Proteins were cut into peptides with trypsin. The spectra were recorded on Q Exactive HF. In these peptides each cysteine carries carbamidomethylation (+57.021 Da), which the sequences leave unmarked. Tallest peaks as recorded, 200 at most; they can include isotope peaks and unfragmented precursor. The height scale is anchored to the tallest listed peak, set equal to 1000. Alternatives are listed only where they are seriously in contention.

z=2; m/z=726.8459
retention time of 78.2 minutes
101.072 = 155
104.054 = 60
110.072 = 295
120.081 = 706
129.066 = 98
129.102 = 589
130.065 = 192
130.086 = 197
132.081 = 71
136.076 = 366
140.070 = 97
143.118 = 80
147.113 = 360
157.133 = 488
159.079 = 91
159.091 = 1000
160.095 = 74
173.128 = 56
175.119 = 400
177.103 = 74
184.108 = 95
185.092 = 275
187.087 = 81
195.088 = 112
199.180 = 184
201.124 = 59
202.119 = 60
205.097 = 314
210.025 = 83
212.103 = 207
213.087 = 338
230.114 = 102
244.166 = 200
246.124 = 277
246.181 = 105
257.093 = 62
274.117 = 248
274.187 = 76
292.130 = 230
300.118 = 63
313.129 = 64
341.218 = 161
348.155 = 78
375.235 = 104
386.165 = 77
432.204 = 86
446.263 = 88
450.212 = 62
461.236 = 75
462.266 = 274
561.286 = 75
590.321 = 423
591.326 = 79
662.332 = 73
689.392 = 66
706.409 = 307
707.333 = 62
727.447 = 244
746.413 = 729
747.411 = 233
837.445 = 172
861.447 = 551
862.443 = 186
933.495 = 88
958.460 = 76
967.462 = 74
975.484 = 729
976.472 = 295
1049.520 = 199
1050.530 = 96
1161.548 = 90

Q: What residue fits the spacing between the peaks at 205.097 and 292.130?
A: Measured gap 87.033 versus residue mass 87.032: a match to serine (S).

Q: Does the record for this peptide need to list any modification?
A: No modification to report.

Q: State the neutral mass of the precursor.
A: 1451.677 Da, which is the difference m/z − 1.00728 multiplied by 2.

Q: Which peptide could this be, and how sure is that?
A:
1. FGSWNDGVQSTVR [near certain]

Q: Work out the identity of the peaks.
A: 101.072 immonium Q, 120.081 immonium F, 159.091 immonium W, 160.095 immonium W M+1, 173.128 int TV-CO, 175.119 y1, 177.103 a2, 187.087 b2-H2O, 201.124 int TV, 205.097 b2, 274.117 b3-H2O, 274.187 y2, 292.130 b3, 375.235 y3, 386.165 int NDGV, 462.266 y4, 590.321 y5, 591.326 y5 M+1, 689.392 y6, 746.413 y7, 747.411 y7 M+1, 861.447 y8, 862.443 y8 M+1, 958.460 y9-NH3, 975.484 y9, 1161.548 y10